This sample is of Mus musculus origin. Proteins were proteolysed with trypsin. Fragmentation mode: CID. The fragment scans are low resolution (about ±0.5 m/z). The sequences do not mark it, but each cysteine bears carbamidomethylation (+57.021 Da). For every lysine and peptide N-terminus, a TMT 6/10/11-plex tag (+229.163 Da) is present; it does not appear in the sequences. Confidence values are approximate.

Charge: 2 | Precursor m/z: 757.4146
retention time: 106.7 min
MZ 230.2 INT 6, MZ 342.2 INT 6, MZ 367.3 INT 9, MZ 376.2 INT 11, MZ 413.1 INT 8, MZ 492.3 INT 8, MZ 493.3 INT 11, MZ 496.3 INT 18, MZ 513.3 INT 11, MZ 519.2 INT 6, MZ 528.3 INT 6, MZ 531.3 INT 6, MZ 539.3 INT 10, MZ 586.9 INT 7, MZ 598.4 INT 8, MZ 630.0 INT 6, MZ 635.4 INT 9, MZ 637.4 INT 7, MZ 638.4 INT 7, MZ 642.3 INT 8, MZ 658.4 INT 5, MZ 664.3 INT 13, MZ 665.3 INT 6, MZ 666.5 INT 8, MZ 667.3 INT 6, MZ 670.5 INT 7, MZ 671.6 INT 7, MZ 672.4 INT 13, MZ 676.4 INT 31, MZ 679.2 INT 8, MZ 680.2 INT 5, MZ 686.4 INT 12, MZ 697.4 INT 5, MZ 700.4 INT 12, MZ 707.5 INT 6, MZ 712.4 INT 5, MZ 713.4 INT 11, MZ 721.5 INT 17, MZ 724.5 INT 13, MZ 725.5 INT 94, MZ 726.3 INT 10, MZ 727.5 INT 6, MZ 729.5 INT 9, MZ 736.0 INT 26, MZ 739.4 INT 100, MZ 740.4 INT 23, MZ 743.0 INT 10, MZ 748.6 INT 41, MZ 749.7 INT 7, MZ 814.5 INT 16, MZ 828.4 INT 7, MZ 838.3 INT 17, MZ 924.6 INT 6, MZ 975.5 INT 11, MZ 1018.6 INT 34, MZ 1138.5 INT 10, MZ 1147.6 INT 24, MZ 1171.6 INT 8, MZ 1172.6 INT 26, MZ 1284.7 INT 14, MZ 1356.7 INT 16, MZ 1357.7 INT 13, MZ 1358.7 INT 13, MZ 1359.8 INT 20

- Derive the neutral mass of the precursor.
  The expression (m/z − 1.00728) × 2 evaluates to 1512.815 Da.

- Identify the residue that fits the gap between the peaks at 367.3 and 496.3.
  With a residue mass of 129.0, glutamate (E) matches the gap of 129.0.

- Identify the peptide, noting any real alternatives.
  {"HEGFGAFYK": 0.99}

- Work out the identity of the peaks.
  367.3 b1, 376.2 y1, 496.3 b2, 539.3 y2, 672.4 a4, 686.4 y3, 700.4 b4, 739.4 b5-H2O or y4-H2O, 748.6 p-H2O^2, 814.5 y5, 828.4 b6, 975.5 b7, 1018.6 y7, 1138.5 b8, 1147.6 y8

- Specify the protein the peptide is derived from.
  Mitochondrial adenyl nucleotide antiporter SLC25A24 (Slc25a24, Q8BMD8), residues 335 to 343.